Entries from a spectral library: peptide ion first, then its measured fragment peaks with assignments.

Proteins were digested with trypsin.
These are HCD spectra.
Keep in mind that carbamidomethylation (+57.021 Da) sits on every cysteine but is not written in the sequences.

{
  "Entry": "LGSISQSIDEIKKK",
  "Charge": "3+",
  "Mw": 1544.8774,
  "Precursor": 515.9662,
  "m_z": [159.077, 159.092, 171.113, 173.128, 175.119, 185.165, 201.123, 203.103, 212.139, 213.160, 214.118, 216.098, 231.098, 234.123, 240.135, 242.187, 257.196, 258.145, 275.208, 288.201, 325.225, 358.159, 372.225, 398.203, 403.303, 472.277, 481.293, 536.308, 588.331, 636.359, 660.280, 688.395, 699.393, 708.396, 716.908, 717.398, 760.461, 761.453, 799.491, 873.537, 960.570, 1071.611, 1088.627, 1175.664, 1197.521],
  "ab": [12, 16, 65, 100, 23, 21, 52, 32, 15, 15, 11, 37, 31, 13, 40, 11, 27, 42, 31, 27, 10, 10, 23, 15, 32, 10, 10, 29, 60, 14, 12, 17, 14, 16, 47, 25, 52, 22, 12, 20, 87, 14, 17, 52, 20],
  "ion": ["", "", "b2", "SI-CO internal", "", "", "SI internal", "", "", "", "", "SQ internal", "", "", "b3-H2O", "IK internal", "y2-H2O", "b3", "y2", "", "", "IDE internal", "y6-NH3++", "", "y3", "y8-NH3++", "", "y9-NH3++", "y10++", "y11-NH3++", "", "y12++", "", "y13-NH3++", "y13++", "", "y6", "", "", "y7", "y8", "y9-NH3", "y9", "y10", ""]
}
Confidence in the match: almost certain, 99%